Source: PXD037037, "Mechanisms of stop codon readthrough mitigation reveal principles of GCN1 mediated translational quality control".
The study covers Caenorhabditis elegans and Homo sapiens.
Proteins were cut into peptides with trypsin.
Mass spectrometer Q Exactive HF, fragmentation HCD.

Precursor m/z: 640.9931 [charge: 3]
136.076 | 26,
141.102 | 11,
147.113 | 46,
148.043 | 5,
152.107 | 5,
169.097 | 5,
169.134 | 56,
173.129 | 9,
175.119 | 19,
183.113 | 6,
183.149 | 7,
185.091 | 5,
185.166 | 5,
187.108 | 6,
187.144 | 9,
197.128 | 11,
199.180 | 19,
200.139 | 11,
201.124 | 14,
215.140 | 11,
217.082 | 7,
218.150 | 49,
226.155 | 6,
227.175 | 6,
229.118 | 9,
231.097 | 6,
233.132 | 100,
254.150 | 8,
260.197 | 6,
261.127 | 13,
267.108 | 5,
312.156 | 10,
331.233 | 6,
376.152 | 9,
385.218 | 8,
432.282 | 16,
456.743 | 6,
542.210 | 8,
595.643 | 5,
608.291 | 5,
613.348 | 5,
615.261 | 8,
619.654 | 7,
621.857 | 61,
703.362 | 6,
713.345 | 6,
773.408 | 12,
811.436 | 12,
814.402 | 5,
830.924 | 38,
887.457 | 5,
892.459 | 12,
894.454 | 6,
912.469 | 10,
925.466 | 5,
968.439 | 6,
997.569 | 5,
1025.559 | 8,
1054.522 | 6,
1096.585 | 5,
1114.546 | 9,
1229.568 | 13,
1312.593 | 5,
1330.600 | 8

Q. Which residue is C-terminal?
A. Lysine, K.

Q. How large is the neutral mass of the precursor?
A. That works out to 1919.957 Da: (m/z − 1.00728) × 3.

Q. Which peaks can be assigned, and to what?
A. 147.113: y1 +K, 218.150: y2 +A, 331.233: y3 +I, 432.282: y4 +T, 621.857: y11(2+), 773.408: y14(2+) +STD, 830.924: y15(2+) +D, 887.457: y16(2+) +I, 261.127: b2 +M[+15.9949]I, 376.152: b3 +D, 200.139: y2-18, 201.124: y2-17, 613.348: y11-17(2+), 197.128: b2-64, 312.156: b3-64, 615.261: b6-64, 233.132: a2, 619.654: prec-64(3+), 187.144: int TI-28, 199.180: int IL-28, 215.140: int TI, 217.082: int TD, 227.175: int IL, 229.118: int ID

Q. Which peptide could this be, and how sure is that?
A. M[+15.9949]IDSTDPERSILDTIAK 99%

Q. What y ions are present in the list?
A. y1, y2, y3, y4, y11, y14, y15 and y16.

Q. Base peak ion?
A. The peak at m/z 233.132 is assigned to a2, which represents the first 2 residues (MI), charge 1+, minus CO.